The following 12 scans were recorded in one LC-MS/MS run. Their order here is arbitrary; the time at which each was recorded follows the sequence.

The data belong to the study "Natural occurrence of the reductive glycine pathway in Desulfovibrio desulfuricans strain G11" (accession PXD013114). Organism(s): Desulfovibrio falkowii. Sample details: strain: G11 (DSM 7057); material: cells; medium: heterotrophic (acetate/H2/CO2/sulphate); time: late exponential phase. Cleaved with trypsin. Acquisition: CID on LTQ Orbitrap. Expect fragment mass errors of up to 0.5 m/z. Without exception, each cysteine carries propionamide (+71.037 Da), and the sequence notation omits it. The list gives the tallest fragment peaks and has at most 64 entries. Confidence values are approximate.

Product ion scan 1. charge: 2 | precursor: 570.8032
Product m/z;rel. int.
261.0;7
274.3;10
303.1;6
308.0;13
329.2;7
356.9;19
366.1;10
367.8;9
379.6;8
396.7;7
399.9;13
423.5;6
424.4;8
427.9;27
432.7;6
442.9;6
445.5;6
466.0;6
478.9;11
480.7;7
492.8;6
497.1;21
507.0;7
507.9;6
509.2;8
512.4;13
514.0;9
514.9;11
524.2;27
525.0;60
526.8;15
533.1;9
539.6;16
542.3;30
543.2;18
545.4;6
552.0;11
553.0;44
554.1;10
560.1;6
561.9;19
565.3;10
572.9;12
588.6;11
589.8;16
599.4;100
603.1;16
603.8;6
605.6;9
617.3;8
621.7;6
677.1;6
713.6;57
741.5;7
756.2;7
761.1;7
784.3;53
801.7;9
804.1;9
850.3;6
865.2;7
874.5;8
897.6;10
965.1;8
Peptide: AGDLANPDLVR (near certain, 99%)
Fragment ions: 274.3 [y2], 599.4 [y5], 713.6 [y6], 784.3 [y7], 897.6 [y8], 356.9 [b4], 542.3 [b6], 524.2 [b6-H2O], 850.3 [b9-NH3], 329.2 [a4], 561.9 [precursor-H2O++]
tR = 46.3 min

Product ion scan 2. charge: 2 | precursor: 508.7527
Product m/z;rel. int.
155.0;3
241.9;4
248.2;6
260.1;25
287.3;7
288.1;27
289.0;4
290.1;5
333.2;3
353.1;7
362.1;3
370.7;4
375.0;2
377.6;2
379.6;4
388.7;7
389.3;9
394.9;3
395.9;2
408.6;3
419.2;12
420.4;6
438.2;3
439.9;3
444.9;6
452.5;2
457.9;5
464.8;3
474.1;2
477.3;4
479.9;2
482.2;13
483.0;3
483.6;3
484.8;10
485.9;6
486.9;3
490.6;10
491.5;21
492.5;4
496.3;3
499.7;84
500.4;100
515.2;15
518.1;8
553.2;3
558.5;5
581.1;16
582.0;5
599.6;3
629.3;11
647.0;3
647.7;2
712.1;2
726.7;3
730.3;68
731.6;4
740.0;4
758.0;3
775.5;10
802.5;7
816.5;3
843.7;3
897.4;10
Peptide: QIQEVEDR (near certain, 99%)
Fragment ions: 290.1 [y2], 419.2 [y3], 775.5 [y6], 629.3 [y5-H2O], 482.2 [b4-NH3], 499.7 [precursor-H2O++]
tR = 13.6 min

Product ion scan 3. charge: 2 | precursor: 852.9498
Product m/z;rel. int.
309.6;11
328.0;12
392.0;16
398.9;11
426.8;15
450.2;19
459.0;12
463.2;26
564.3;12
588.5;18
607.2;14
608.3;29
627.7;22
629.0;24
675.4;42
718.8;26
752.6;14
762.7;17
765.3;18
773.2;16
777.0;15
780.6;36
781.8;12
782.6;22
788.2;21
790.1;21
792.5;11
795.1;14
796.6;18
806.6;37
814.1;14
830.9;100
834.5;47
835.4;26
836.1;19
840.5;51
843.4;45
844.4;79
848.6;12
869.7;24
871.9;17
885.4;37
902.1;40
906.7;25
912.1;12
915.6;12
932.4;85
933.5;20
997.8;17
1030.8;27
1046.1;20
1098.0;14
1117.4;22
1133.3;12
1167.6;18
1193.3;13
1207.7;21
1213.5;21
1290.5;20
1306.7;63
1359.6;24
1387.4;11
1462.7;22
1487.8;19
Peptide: TPAEIYKEGQEIQAK (very likely, 90%)
Fragment ions: 459.0 [y4], 773.2 [y7], 902.1 [y8], 1193.3 [y10], 1306.7 [y11], 675.4 [b6], 932.4 [b8], 1117.4 [b10], 1359.6 [b12], 1487.8 [b13], 588.5 [y5 or y10-H2O++], 933.5 [b8 isotope]
tR = 55.5 min

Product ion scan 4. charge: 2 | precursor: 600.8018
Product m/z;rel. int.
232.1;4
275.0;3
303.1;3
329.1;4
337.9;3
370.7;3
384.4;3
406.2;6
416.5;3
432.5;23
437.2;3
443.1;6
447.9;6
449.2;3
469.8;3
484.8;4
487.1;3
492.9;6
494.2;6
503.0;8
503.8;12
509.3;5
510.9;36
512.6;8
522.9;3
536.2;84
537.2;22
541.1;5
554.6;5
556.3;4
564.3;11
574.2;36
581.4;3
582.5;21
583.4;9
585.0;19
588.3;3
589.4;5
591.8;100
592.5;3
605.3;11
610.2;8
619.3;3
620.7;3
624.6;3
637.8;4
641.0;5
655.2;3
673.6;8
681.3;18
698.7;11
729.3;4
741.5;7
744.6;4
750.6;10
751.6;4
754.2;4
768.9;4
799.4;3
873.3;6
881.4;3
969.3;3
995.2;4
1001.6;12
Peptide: QAQEAVAAEAGR (near certain, 99%)
Fragment ions: 232.1 [y2], 432.5 [y4], 574.2 [y6], 673.6 [y7], 744.6 [y8], 1001.6 [y10], 698.7 [b7], 610.2 [b6-NH3], 681.3 [b7-NH3], 591.8 [precursor-H2O++]
tR = 14.1 min

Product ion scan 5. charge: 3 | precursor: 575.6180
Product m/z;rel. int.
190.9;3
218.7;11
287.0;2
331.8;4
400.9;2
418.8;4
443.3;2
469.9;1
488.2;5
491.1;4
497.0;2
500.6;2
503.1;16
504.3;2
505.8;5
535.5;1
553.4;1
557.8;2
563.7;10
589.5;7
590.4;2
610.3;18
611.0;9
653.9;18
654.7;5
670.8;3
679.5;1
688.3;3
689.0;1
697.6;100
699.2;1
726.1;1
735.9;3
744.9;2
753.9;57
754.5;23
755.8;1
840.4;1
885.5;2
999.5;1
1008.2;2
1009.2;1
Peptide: AFISSGYNPAKPMEGR (near certain, 99%)
Fragment ions: 443.3 [y8++], 610.3 [y11++], 653.9 [y12++], 697.6 [y13++], 753.9 [y14++], 503.1 [y14+++], 218.7 [b2], 331.8 [b3], 418.8 [b4], 505.8 [b5], 491.1 [y9-H2O++], 190.9 [a2]
tR = 68.6 min

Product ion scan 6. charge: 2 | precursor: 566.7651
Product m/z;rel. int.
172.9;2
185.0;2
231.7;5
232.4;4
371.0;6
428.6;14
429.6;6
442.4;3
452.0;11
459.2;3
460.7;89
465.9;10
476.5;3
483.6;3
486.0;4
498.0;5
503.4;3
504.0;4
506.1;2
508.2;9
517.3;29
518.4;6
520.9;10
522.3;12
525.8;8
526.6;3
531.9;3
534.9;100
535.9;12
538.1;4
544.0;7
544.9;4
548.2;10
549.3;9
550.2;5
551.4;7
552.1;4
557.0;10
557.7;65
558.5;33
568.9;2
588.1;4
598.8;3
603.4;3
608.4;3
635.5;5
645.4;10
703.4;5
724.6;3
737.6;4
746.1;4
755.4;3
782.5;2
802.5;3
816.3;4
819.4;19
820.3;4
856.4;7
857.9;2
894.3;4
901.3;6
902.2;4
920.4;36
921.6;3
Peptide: VLTCM(ox)EHGR (near certain, 99%)
Fragment ions: 232.4 [y2], 645.4 [y5], 819.4 [y6], 920.4 [y7], 460.7 [y7++], 517.3 [y8++], 901.3 [b7], 508.2 [y8-H2O++], 557.7 [precursor-H2O++], 820.3 [y6 isotope], 902.2 [b7 isotope], 921.6 [y7 isotope]
tR = 8.2 min

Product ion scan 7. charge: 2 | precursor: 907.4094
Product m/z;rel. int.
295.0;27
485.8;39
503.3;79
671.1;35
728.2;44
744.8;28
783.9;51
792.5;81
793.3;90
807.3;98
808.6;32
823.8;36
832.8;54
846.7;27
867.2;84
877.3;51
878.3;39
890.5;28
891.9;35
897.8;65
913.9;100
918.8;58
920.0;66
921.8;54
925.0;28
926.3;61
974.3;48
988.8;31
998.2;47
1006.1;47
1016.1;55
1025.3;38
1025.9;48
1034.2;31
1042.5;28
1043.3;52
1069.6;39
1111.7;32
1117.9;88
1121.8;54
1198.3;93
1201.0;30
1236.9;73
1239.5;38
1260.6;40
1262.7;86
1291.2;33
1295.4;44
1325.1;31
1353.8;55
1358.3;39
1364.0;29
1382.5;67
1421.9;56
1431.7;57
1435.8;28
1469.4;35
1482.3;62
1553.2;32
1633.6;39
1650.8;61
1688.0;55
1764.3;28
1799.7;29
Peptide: DNMAAIENFDGITGSMK (near certain, 99%)
Fragment ions: 808.6 [y8], 1069.6 [y10], 1198.3 [y11], 1382.5 [y13], 503.3 [b5], 1435.8 [y14-H2O], 728.2 [b7-NH3]
tR = 110.2 min

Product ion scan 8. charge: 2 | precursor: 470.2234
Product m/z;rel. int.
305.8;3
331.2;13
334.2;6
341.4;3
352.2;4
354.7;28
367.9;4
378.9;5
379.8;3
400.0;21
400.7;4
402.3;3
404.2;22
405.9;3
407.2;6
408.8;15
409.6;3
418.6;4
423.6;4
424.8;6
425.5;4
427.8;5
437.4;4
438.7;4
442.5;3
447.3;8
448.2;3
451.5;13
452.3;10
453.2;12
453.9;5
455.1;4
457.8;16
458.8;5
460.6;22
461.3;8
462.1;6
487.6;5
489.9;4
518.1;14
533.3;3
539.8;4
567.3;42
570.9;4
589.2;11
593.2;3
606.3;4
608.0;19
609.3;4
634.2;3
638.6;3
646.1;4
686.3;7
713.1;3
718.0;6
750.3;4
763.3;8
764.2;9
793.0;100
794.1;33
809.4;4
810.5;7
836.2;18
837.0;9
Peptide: ESGVYAEGK (very likely, 90%)
Fragment ions: 404.2 [y4], 567.3 [y5], 810.5 [y8], 589.2 [b6-H2O]
tR = 9.9 min

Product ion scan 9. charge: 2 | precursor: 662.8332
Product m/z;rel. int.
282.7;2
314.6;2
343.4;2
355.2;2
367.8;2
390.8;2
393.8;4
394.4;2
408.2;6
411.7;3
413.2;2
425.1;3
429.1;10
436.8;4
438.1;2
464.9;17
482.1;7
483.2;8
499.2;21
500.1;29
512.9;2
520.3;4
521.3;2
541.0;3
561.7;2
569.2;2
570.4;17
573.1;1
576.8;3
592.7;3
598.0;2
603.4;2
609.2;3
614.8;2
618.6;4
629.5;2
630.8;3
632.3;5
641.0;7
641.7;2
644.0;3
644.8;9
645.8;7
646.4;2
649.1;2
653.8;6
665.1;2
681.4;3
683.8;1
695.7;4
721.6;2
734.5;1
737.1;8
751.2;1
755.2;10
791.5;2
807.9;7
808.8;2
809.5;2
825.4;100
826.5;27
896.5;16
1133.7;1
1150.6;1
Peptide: ADGGQAPSAAPQVR (near certain, 99%)
Fragment ions: 499.2 [y4], 570.4 [y5], 825.4 [y8], 896.5 [y9], 429.1 [b5], 500.1 [b6], 755.2 [b9], 483.2 [b6-NH3], 653.8 [precursor-H2O++]
tR = 15.2 min

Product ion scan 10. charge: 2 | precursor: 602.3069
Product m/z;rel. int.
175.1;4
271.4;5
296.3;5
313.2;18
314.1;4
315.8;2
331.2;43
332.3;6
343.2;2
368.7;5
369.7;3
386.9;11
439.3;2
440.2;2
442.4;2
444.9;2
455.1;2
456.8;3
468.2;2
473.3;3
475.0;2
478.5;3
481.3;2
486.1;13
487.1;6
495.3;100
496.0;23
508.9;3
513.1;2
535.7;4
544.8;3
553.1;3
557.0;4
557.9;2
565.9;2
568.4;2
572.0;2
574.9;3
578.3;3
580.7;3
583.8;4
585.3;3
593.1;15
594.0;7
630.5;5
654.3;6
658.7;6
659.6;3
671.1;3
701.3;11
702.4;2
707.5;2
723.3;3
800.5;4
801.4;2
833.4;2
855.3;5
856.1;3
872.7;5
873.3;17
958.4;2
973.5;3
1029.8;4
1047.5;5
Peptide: VDTAVANSDRR (near certain, 99%)
Fragment ions: 175.1 [y1], 331.2 [y2], 495.3 [y9++], 386.9 [b4], 486.1 [b5], 873.3 [b9], 313.2 [y2-H2O], 701.3 [y6-NH3], 468.2 [b5-H2O], 654.3 [b7-NH3], 855.3 [b9-H2O], 593.1 [precursor-H2O++], 702.4 [y6-NH3 isotope], 856.1 [b9-H2O isotope]
tR = 8.1 min

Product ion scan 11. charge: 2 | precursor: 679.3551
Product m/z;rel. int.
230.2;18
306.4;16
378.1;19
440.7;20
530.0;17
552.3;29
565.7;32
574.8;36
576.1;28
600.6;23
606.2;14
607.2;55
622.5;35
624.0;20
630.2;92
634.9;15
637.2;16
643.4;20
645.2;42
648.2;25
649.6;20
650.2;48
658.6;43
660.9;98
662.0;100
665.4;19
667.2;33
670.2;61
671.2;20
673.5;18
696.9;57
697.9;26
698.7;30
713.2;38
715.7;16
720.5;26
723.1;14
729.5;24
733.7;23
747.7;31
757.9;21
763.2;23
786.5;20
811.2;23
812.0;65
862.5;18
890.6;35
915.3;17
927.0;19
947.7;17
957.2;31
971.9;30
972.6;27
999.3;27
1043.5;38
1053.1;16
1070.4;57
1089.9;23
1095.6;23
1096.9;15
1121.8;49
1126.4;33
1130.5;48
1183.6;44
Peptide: INSAADDAAGLAIR (near certain, 99%)
Fragment ions: 600.6 [y6], 786.5 [y8], 972.6 [y10], 1043.5 [y11], 1130.5 [y12], 565.7 [y12++], 999.3 [b11], 1070.4 [b12], 1183.6 [b13], 811.2 [b9-H2O], 670.2 [precursor-H2O++]
tR = 60.9 min

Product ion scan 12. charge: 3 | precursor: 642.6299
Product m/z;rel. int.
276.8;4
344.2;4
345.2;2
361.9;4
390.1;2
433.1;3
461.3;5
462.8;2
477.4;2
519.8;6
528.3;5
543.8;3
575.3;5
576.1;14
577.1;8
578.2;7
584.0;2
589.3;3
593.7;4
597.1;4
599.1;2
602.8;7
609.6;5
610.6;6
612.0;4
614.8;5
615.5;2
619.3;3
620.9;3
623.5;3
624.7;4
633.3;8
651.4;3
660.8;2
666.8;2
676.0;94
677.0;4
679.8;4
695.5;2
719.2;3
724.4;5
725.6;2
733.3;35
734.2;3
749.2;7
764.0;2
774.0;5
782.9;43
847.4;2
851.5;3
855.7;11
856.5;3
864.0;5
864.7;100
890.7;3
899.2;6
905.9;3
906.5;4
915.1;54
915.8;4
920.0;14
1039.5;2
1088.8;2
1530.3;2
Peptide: PTYVDPSKCDGCKGGEK (near certain, 99%)
Fragment ions: 390.1 [y4], 749.2 [y7], 519.8 [y9++], 676.0 [y12++], 733.3 [y13++], 782.9 [y14++], 864.7 [y15++], 915.1 [y16++], 361.9 [b3], 461.3 [b4], 576.1 [b5], 589.3 [b10++], 855.7 [y15-NH3++ or y15-H2O++]
tR = 22.8 min